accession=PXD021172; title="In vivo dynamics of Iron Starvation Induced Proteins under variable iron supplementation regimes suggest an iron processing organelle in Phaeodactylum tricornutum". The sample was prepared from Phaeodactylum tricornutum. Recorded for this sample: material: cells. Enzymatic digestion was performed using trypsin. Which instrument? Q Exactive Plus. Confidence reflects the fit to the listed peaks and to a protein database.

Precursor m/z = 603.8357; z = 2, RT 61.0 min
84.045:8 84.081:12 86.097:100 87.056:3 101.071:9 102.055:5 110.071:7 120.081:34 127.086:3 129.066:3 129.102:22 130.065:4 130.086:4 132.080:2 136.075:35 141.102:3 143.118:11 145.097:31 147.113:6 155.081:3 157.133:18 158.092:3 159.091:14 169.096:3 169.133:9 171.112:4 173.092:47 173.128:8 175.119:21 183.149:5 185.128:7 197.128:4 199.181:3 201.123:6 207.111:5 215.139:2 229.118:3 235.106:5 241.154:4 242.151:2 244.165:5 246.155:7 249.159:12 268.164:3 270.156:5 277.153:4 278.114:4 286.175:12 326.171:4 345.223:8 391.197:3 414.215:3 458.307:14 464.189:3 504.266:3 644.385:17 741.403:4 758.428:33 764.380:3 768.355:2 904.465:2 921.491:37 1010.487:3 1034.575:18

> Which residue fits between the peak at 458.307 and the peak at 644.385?
Observed 186.078, residue mass 186.079, matched to tryptophan (W).

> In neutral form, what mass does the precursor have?
1205.657 Da = 2 × (m/z − 1.00728).

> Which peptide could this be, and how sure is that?
TALYNWLVAR
P(correct): 0.99

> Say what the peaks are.
86.10 immonium L/I; 87.06 immonium N; 136.08 immonium Y; 143.12 int. VA-CO; 145.10 a2; 155.08 b2-H2O; 157.13 int. AL-CO; 158.09 y1-NH3; 159.09 immonium W; 171.11 int. VA; 173.09 b2; 175.12 y1; 185.13 int. AL; 246.16 y2; 249.16 int. LY-CO; 268.16 b3-H2O; 277.15 int. LY; 278.11 int. YN; 286.18 b3; 345.22 y3; 391.20 int. LYN; 414.22 int. NWL; 458.31 y4; 464.19 int. YNW; 644.39 y5; 741.40 y6-NH3; 758.43 y6; 904.47 y7-NH3; 921.49 y7; 1034.58 y8

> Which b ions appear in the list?
b2 and b3.

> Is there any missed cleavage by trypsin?
No missed sites.